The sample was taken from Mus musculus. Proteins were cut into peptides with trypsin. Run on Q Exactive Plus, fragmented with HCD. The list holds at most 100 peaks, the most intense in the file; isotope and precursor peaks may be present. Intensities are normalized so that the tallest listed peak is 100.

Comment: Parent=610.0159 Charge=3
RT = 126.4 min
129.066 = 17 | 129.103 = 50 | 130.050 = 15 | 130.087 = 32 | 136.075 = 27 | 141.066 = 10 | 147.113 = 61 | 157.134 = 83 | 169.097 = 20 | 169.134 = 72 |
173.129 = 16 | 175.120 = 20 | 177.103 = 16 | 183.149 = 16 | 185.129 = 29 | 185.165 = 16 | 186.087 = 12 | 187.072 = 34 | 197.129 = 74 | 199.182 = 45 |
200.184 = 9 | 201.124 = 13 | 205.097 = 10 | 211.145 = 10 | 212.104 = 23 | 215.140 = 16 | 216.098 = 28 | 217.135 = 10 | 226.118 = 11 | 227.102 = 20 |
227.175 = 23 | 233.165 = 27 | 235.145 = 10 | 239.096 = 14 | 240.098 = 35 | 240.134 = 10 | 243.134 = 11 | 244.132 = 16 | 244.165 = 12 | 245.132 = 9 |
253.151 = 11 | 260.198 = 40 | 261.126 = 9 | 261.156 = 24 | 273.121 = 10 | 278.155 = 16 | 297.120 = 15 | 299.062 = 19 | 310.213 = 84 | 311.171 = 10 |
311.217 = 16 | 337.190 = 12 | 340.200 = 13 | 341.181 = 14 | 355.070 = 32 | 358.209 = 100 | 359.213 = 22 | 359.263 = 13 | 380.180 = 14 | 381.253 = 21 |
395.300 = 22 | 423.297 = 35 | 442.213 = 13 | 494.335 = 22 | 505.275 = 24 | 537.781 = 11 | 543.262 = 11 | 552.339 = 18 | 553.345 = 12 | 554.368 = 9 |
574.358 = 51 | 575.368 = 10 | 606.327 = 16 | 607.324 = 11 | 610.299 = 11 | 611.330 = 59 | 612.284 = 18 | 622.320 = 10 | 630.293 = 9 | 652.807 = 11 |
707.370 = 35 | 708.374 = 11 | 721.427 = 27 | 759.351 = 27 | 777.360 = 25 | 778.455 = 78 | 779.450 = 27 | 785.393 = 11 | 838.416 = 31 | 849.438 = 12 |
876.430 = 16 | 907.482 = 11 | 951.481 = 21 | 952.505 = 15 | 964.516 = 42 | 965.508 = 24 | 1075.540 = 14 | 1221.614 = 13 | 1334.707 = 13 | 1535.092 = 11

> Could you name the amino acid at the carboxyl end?
It is lysine (K).

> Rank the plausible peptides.
ALPVLIEQGEGFSQVLK
Reliability: firm
Other contenders: nothing close

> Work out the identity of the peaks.
| m/z | ion |
|---|---|
| 147.113 | y1 +K |
| 260.198 | y2 +L |
| 359.263 | y3 +V |
| 244.165 | y4 2+ +Q |
| 574.358 | y5 +S |
| 721.427 | y6 +F |
| 778.455 | y7 +G |
| 907.482 | y8 +E |
| 964.516 | y9 +G |
| 1221.614 | y11 +EQ |
| 1334.707 | y12 +I |
| 185.129 | b2 +AL |
| 381.253 | b4 +PV |
| 494.335 | b5 +L |
| 129.103 | y1-H2O |
| 130.087 | y1-NH3 |
| 1075.540 | y10-NH3 |
| 537.781 | y10-H2O 2+ |
| 157.134 | a2 |
| 310.213 | internal-LPV |
| 423.297 | internal-LPVL |
| 552.339 | internal-PVLIE |
| 311.217 | internal-LPV isotope |
| 553.345 | internal-PVLIE isotope |